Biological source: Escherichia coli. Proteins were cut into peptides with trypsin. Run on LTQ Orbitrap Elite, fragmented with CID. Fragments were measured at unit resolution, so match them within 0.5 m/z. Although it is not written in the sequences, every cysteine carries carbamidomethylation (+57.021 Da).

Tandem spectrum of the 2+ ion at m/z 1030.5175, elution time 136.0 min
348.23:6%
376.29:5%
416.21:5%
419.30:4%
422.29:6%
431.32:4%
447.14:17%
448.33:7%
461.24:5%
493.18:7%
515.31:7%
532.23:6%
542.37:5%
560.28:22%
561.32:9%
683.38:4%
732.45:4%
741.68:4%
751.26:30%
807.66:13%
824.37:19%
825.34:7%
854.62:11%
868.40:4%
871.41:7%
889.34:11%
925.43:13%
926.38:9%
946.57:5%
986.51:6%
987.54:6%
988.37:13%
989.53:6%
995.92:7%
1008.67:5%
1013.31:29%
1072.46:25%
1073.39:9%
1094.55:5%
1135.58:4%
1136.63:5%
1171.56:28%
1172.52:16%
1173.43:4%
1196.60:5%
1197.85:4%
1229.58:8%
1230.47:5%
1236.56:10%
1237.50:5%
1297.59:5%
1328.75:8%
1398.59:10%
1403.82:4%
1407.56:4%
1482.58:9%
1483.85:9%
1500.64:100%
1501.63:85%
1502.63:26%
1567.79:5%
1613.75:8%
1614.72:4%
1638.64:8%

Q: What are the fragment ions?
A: 422.29 [y3] | 493.18 [y4] | 824.37 [y7] | 925.43 [y8] | 1072.46 [y9] | 1171.56 [y10] | 1500.64 [y13] | 751.26 [y13++] | 1613.75 [y14] | 807.66 [y14++] | 348.23 [b3] | 447.14 [b4] | 560.28 [b5] | 889.34 [b8] | 988.37 [b9] | 1135.58 [b10] | 1236.56 [b11] | 1567.79 [b14] | 1638.64 [b15] | 1482.58 [y13-H2O] | 542.37 [b5-H2O] | 871.41 [b8-H2O] | 419.30 [a4] | 532.23 [a5] | 448.33 [b4 isotope] | 561.32 [b5 isotope] | 825.34 [y7 isotope] | 926.38 [y8 isotope] | 989.53 [b9 isotope] | 1073.39 [y9 isotope] | 1172.52 [y10 isotope] | 1237.50 [b11 isotope] | 1501.63 [y13 isotope] | 1614.72 [y14 isotope]

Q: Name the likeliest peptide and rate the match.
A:
#1 AFEVLPTMVM(+15.99)TPYAAFQK	confident

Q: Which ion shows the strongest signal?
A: You are looking at y13 at m/z 1500.64, which corresponds to the last 13 residues (PTMVMTPYAAFQK), charge 1+.